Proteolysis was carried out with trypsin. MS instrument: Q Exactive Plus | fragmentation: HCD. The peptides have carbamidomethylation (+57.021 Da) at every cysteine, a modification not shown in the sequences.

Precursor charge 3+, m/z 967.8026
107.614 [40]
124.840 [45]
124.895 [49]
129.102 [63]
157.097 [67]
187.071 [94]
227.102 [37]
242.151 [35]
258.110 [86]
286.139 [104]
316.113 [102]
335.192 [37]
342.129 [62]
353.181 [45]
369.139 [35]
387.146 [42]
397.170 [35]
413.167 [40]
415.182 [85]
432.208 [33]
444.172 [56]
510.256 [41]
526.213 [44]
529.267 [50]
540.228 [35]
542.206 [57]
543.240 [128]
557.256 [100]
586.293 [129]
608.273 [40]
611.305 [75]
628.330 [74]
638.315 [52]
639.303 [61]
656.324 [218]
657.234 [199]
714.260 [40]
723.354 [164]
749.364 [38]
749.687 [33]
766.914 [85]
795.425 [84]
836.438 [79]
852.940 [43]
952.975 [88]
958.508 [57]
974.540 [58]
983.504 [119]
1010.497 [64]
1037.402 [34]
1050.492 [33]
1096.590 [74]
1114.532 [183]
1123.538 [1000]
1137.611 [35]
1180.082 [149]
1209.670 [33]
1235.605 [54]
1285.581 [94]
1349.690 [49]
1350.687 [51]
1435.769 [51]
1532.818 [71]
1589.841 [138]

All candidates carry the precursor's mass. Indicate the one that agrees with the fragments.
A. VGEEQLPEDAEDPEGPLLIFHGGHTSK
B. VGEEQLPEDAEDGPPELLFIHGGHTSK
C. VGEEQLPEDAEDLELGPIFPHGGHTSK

Answer: B
The matched b and y ions number 19 for A, 23 for B and 16 for C.

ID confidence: confident
Annotated peaks:
a2	129.102
b2	157.097
int. GE	187.071
int. PE	227.102
int. QL	242.151
int. EQ	258.110
b3	286.139
int. GEE	316.113
y3	335.192
int. PED	342.129
b4-H2O	397.170
int. PEDA	413.167
b4	415.182
int. GEEQ	444.172
b5-NH3	526.213
y5	529.267
int. PEDAE	542.206
b5	543.240
y6	586.293
a6	628.330
b6-H2O	638.315
b6-NH3	639.303
b6	656.324
int. PEDAED	657.234
y7	723.354
y14 2+	766.914
y15 2+	795.425
y8	836.438
y16 2+	852.940
y18 2+	952.975
y9	983.504
y19 2+	1010.497
y10	1096.590
y21-H2O 2+	1114.532
y21 2+	1123.538
y22 2+	1180.082
y11	1209.670
y23-NH3 2+	1235.605
y13	1435.769
y14	1532.818
y15	1589.841